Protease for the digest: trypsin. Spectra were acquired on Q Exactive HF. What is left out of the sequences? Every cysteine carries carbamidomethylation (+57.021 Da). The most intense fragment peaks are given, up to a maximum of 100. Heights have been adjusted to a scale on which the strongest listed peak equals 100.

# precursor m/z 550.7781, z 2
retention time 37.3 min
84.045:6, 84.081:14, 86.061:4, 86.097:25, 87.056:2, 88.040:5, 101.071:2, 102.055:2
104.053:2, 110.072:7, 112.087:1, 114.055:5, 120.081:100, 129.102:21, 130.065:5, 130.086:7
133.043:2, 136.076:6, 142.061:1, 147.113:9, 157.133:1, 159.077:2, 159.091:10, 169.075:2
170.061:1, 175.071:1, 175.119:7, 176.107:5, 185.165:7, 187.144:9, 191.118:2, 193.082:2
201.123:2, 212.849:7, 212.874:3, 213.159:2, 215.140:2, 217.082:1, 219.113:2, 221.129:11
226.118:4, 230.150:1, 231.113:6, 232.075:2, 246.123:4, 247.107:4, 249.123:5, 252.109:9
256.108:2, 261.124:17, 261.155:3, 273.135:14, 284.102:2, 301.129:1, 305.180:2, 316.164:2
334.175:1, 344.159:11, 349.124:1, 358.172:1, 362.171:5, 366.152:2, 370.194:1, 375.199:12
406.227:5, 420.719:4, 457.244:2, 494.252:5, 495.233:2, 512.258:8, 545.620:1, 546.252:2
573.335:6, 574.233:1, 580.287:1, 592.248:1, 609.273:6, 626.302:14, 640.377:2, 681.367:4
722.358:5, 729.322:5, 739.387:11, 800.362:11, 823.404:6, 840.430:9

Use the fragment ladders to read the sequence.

The uncharged mass of the precursor at m/z 550.7781 (2+) is 1099.542 Da.

y ladder as read from the C-terminus, with water plus a proton (19.018) as the base:
y1 147.113: +128.095 = K
y2 261.155: +114.042 = N
y3 375.199: +114.044 = N
y4 512.258: +137.059 = H
y5 626.302: +114.044 = N
y6 739.387: +113.085 = L/I
y7 840.430: +101.043 = T
Delta mass, final y ion to intact peptide (MH+): 260.12 = possibly L/I + M(+15.99), or P + Y (order not shown)

b series read N-terminus first; origin at a proton (1.007):
b1 114.055: +113.048 = A with the terminal +42.01
b2 261.124: +147.069 = F
b3 362.171: +101.047 = T

Spectrum assigned to (ac)-AFTINHNNK (calc. 1099.541 Da). Note that the steps do not separate L from I.

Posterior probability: 0.99
Fragment matches: 147.113 = y1 | 261.155 = y2 | 375.199 = y3 | 512.258 = y4 | 626.302 = y5 | 739.387 = y6 | 370.194 = y6(2+) | 840.430 = y7 | 420.719 = y7(2+) | 494.252 = y8(2+) | 114.055 = b1 | 261.124 = b2 | 362.171 = b3 | 129.102 = y1-H2O | 130.086 = y1-NH3 | 358.172 = y3-NH3 | 495.233 = y4-NH3 | 609.273 = y5-NH3 | 722.358 = y6-NH3 | 823.404 = y7-NH3 | 344.159 = b3-H2O | 457.244 = b4-H2O | 86.061 = a1 | 334.175 = a3 | 187.144 = int. TI-CO | 215.140 = int. TI | 221.129 = int. FT-CO | 231.113 = int. FT-H2O | 249.123 = int. FT | 252.109 = int. NH | 366.152 = int. NHN | 84.081 = immonium K-NH3 | 86.097 = immonium L/I | 87.056 = immonium N | 110.072 = immonium H | 120.081 = immonium F